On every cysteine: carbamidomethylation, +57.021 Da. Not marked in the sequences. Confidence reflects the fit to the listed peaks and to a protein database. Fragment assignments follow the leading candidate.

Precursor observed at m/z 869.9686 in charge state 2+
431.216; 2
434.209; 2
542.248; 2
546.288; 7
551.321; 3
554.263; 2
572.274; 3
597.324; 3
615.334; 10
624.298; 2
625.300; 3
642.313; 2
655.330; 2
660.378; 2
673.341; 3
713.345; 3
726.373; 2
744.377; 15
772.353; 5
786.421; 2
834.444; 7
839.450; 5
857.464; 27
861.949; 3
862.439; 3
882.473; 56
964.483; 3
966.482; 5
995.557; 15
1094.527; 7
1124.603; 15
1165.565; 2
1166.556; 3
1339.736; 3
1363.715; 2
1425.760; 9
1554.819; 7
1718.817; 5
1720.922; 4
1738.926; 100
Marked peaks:
m/z 1738.926: prec
m/z 882.473: y(8)
m/z 857.464: b(7)
m/z 995.557: y(9)
m/z 1124.603: y(10)
m/z 744.377: b(6)
m/z 615.334: b(5)
m/z 1425.760: y(12)
m/z 834.444: y(14)^2
m/z 1554.819: y(13)
m/z 839.450: b(7)-H2O
m/z 597.324: b(5)-H2O
m/z 551.321: y(5)
m/z 726.373: b(6)-H2O
m/z 431.216: internal ESK[+86.0368]
Shortlist: {"AIESK[+86.0368]EIPAYSAFVK": "90%"}
PTMs: hydroxyisobutyrylation on K5 | Elemental formula: C81H127N17O25 | Monoisotopic mass: 1737.9189 Da | Precursor error: +2.2 ppm | Bond coverage: 7 of 14 | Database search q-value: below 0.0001 | Protein match: DnaJ homolog subfamily C member 9 (Dnajc9, Q91WN1) | Protein positions: 166-180 | Organism: Mus musculus | Measured neutral mass: 1737.923 Da

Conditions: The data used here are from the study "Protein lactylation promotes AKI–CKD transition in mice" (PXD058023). Species: Mus musculus. The sample: material: kidney. Proteolysis: trypsin. Instrument of acquisition: timsTOF Pro. Multiply charged fragments may be listed at their singly charged m/z, since the data were charge-deconvoluted.